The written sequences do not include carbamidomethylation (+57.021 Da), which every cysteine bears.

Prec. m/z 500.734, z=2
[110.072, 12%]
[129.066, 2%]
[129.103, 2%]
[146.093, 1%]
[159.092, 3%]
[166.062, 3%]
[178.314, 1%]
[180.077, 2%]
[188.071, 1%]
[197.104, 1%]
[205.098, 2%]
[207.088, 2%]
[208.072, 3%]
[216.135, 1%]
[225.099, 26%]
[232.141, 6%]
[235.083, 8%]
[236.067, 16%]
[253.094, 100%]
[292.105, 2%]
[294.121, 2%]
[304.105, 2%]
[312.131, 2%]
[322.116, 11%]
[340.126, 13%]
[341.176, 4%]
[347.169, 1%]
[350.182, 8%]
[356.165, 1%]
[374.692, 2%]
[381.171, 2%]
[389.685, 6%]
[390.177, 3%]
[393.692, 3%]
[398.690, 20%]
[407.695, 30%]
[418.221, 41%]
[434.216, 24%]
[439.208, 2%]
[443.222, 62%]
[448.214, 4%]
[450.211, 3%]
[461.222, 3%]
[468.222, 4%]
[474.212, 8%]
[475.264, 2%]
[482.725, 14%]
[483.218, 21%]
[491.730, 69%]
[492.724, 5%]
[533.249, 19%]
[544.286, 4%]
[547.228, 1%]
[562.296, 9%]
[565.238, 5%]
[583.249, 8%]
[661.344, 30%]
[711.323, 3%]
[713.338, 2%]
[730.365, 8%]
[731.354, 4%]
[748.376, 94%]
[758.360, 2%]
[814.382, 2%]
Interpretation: DHSKDGRW [confident]
Formula: C42H61N15O14 | Calculated monoisotopic mass: 999.4522 Da | Cleavages seen: 6 of 7 | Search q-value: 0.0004 | From protein: Vesicular integral-membrane protein VIP36 (LMAN2, Q12907) | Protein's organism: Homo sapiens | Stretches of unproven order: G6-R7
Annotated peaks:
205.098  y_1
418.221  y_3
533.249  y_4
661.344  y_5
748.376  y_6
374.692  y_6^2+
443.222  y_7^2+
253.094  b_2
340.126  b_3
468.222  b_4
583.249  b_5
398.690  b_7^2+
730.365  y_6-H2O
731.354  y_6-NH3
434.216  y_7-H2O^2+
235.083  b_2-H2O
322.116  b_3-H2O
450.211  b_4-H2O
565.238  b_5-H2O
389.685  b_7-H2O^2+
390.177  b_7-NH3^2+
225.099  a_2
312.131  a_3
491.730  precursor-H2O^2+
216.135  internal SK
110.072  H immonium
159.092  W immonium

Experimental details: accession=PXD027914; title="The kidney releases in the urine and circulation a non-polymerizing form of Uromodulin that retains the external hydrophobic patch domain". Sample organism: Homo sapiens. Experimental condition: method: Orbitrap Fusion Lumos, chymotrypsin digest, EThcD. Protease for the digest: chymotrypsin. Frag. method: HCD.